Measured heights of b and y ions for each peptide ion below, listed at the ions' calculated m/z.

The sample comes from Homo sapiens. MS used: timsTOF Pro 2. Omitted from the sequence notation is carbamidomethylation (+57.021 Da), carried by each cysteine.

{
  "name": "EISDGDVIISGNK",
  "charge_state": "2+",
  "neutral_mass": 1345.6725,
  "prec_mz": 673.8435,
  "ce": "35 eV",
  "ions": [[405.21, 1000, "y4"], [1104.55, 674, "y11"], [1217.64, 569, "y12"], [617.24, 561, "b6"], [631.38, 522, "y6"], [1017.52, 474, "y10"], [845.47, 365, "y8"], [318.18, 344, "y3"], [902.49, 344, "y9"], [518.29, 296, "y5"], [243.13, 248, "b2"], [1086.53, 230, "b11"], [730.45, 217, "y7"], [716.31, 174, "b7"]]
}

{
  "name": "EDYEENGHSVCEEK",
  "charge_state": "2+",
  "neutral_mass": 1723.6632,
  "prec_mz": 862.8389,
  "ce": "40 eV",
  "ions": [[1059.45, 1000, "y9"], [565.23, 939, "y4"], [405.20, 832, "y3"], [1061.38, 698, "b9"], [408.14, 685, "b3"], [751.33, 671, "y6"], [837.29, 665, "b7"], [1160.45, 631, "b10"], [974.35, 624, "b8"], [666.23, 517, "b5"], [945.41, 490, "y8"], [888.39, 282, "y7"], [1188.49, 242, "y10"], [1449.52, 181, "b12"], [664.30, 134, "y5"]]
}

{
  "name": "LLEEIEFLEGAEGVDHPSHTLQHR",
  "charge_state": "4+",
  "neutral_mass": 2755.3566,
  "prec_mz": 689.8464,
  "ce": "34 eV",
  "ions": [[312.18, 1000, "y2"], [692.35, 963, "y12²⁺"], [941.96, 941, "y17²⁺"], [1080.02, 918, "y19²⁺"], [614.30, 822, "y10²⁺"], [820.90, 800, "y15²⁺"], [663.84, 785, "y11²⁺"], [874.46, 785, "b7"], [356.22, 741, "b3"], [556.79, 733, "y9²⁺"], [756.87, 689, "y13²⁺"], [975.51, 600, "y8"], [553.32, 511, "y4"], [885.42, 444, "y16²⁺"], [440.24, 437, "y3"], [727.39, 341, "b6"], [1112.57, 341, "y9"], [485.26, 326, "b4"]]
}

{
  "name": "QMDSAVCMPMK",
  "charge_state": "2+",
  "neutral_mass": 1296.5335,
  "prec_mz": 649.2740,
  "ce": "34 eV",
  "ions": [[462.17, 1000, "b4"], [792.30, 935, "b7"], [1038.44, 905, "y9"], [375.21, 595, "y3"], [666.28, 488, "y5"], [836.38, 447, "y7"], [765.35, 286, "y6"], [923.41, 286, "y8"], [1169.48, 238, "y10"]]
}

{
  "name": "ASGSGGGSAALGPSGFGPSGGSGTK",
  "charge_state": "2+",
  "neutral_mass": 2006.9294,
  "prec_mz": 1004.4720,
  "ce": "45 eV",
  "ions": [[449.24, 1000, "y5"], [894.43, 925, "y10"], [747.36, 801, "y9"], [690.34, 747, "y8"], [1038.49, 747, "y12"], [1192.56, 699, "y14"], [1057.49, 685, "b14"], [703.30, 644, "b10"], [474.19, 637, "b7"], [1135.54, 637, "y13"], [1305.64, 596, "y15"], [816.38, 514, "b11"], [1376.68, 479, "y16"], [632.26, 466, "b9"], [970.46, 466, "b13"], [873.41, 425, "b12"], [1318.60, 390, "b17"], [561.23, 377, "b8"], [951.45, 349, "y11"]]
}

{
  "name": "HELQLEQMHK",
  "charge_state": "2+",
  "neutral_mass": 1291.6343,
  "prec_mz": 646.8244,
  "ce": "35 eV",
  "ions": [[508.25, 1000, "b4"], [267.11, 743, "b2"], [415.21, 688, "y3"], [878.44, 515, "b7"], [672.31, 450, "y5"], [913.46, 446, "y7"], [750.38, 436, "b6"], [380.19, 361, "b3"], [1155.58, 356, "y9"], [785.40, 307, "y6"], [1026.54, 248, "y8"], [1009.48, 64, "b8"]]
}

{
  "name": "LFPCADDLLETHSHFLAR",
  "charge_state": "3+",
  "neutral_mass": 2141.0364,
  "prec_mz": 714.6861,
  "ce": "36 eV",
  "ions": [[941.45, 1000, "y16²⁺"], [434.23, 880, "y7²⁺"], [549.28, 419, "y9²⁺"], [719.88, 411, "y12²⁺"], [643.37, 380, "y5"], [484.76, 363, "y8²⁺"], [605.82, 346, "y10²⁺"], [1045.50, 333, "b9"], [359.24, 327, "y3"], [777.39, 288, "y13²⁺"], [730.40, 268, "y6"], [506.31, 260, "y4"], [867.46, 232, "y7"], [968.51, 226, "y8"], [812.91, 221, "y14²⁺"], [1097.55, 196, "y9"], [1210.63, 176, "y10"], [892.92, 170, "y15²⁺"]]
}

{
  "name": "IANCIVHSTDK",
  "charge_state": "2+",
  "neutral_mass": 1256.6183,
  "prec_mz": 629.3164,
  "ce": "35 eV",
  "ions": [[587.28, 1000, "y5"], [459.20, 990, "b4"], [959.46, 970, "y8"], [686.35, 950, "y6"], [450.22, 640, "y4"], [799.43, 580, "y7"], [808.41, 510, "b7"], [1073.50, 465, "y9"], [996.49, 390, "b9"], [299.17, 380, "b3"], [671.35, 350, "b6"], [1144.54, 110, "y10"]]
}

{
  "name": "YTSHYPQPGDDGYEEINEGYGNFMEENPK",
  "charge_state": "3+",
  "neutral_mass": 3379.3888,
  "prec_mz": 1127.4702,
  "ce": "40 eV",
  "ions": [[741.30, 1000, "b13²⁺"], [1244.00, 906, "b22²⁺"], [885.89, 754, "y15²⁺"], [1065.47, 644, "y9"], [926.89, 633, "b16²⁺"], [652.27, 607, "b5"], [1252.51, 508, "y22²⁺"], [1186.98, 497, "b21²⁺"], [1158.47, 492, "b20²⁺"], [747.33, 487, "y6"], [1569.12, 461, "b27²⁺"], [616.29, 435, "y5"], [1048.43, 393, "b18²⁺"], [821.36, 387, "y14²⁺"], [877.38, 361, "b7"], [1008.45, 319, "y8"], [1175.48, 319, "y20²⁺"], [870.34, 309, "b15²⁺"], [1261.51, 298, "b11"], [1285.55, 288, "y11"], [643.28, 262, "y11²⁺"], [1228.53, 241, "y10"], [1414.59, 199, "y12"], [1528.64, 183, "y13"], [1317.54, 120, "b23²⁺"], [659.77, 47, "b12²⁺"]]
}